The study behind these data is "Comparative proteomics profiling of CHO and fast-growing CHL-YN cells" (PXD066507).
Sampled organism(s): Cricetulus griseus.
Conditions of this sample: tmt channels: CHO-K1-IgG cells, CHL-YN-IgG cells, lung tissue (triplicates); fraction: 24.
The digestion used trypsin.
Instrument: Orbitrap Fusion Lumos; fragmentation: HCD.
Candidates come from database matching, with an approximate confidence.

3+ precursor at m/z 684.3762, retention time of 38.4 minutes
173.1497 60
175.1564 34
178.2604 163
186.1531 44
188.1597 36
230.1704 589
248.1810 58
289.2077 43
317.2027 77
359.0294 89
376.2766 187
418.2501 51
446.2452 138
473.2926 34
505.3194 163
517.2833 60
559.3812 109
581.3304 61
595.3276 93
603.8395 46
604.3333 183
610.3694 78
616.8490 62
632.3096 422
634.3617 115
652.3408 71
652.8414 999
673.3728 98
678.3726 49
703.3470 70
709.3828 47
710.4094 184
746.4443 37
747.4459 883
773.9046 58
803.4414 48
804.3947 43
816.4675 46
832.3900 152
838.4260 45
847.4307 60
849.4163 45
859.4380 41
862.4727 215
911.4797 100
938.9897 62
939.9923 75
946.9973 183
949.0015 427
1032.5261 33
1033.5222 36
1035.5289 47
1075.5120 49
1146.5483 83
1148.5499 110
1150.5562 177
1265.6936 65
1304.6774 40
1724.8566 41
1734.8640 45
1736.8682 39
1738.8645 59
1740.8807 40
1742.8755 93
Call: (tmt)-SEADAEK(tmt)N(deam)LEEK(tmt)
P(correct): 0.99
Mods: a TMT 6/10/11-plex tag on the N-terminus, a TMT 6/10/11-plex tag on K7, deamidation on N8 and a TMT 6/10/11-plex tag on K12 | Monoisotopic mass: 2050.1039 Da | Intensity explained: 62% | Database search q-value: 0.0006 | Neutral mass: 2050.107 Da
Identified fragments: 376.2766 [y1 +K(tmt)], 505.3194 [y2 +E], 634.3617 [y3 +E], 747.4459 [y4 +L], 862.4727 [y5 +N(deam)], 610.3694 [y6++ +K(tmt)], 710.4094 [y8++ +AE], 803.4414 [y10++ +AD], 317.2027 [b1 +(tmt)-S], 446.2452 [b2 +E], 517.2833 [b3 +A], 632.3096 [b4 +D], 703.3470 [b5 +A], 832.3900 [b6 +E], 595.3276 [b7++ +K(tmt)], 1304.6774 [b8 +N(deam)], 652.8414 [b8++], 709.3828 [b9++ +L], 773.9046 [b10++ +E], 838.4260 [b11++ +E], 289.2077 [a1], 418.2501 [a2], 804.3947 [a6], 678.3726 [p-H2O+++], 473.2926 [int(K(tmt)N(deam))], 673.3728 [int(DAEK(tmt))], 230.1704 [tag ion]